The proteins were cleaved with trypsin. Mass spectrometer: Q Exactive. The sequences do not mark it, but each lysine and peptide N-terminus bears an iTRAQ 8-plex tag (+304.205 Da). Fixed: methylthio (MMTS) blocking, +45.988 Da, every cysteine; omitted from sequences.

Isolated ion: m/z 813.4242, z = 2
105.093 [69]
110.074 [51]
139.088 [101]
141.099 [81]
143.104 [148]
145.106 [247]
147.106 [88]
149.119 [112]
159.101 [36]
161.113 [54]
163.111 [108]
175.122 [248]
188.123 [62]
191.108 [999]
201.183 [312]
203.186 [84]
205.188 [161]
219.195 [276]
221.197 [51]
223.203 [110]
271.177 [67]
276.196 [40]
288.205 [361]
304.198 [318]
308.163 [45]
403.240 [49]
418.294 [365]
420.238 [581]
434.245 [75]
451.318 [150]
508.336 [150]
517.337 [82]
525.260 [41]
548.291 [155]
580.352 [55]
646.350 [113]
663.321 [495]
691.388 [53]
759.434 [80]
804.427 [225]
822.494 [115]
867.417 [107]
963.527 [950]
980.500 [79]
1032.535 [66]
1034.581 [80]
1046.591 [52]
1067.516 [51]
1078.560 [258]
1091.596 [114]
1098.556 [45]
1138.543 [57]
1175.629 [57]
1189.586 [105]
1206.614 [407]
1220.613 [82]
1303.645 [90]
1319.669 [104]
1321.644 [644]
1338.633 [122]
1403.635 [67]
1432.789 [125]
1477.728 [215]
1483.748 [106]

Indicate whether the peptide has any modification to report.
Yes, this peptide has deamidation on N3.

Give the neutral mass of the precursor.
1624.834 Da, where the mass equals 2 times (m/z − 1.00728).

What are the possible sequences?
DQN(+0.98)GFISAAELR (near certain)

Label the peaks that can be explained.
175.122	y1
271.177	y2-NH3
288.205	y2
420.238	b1
548.291	b2
646.350	y6
663.321	b3
759.434	y7
804.427	precursor-H2O++
867.417	b5
963.527	y9
980.500	b6
1067.516	b7
1078.560	y10
1189.586	y11-NH3
1206.614	y11
1321.644	b10-NH3
1338.633	b10

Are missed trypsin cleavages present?
None were missed.

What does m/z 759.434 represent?
The signal at m/z 759.434 is annotated y7: the last 7 residues (ISAAELR), charge 1+.

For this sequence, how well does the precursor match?
The calculated m/z is 813.4255, so the error is -1.5 ppm.